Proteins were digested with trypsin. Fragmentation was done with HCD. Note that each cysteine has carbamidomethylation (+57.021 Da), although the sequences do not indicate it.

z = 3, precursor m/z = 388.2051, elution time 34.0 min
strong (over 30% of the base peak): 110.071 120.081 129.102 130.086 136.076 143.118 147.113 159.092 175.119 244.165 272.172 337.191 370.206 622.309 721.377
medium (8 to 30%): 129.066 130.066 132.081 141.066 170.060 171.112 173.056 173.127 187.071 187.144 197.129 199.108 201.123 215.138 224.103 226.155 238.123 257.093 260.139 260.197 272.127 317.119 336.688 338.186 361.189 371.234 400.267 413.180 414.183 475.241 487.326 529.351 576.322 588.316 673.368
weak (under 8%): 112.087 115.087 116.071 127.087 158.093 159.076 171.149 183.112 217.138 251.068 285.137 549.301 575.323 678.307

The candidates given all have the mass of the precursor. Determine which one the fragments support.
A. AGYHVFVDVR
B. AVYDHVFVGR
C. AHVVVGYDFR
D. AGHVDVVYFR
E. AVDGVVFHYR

AVDGVVFHYR, listed as E. b and y ion matches: 2 for A, 2 for B, 1 for C, 2 for D and 8 for E.

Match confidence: 0.99
Identified fragments:
a2: 143.118
imm. F: 120.081
imm. Y: 136.076
y1: 175.119
imm. H: 110.071
y4: 622.309
y5: 721.377
b2: 171.112
y3: 475.241
y2: 338.186
y5^2: 361.189
y3^2: 238.123
y1-NH3: 158.093
imm. R-NH3: 112.087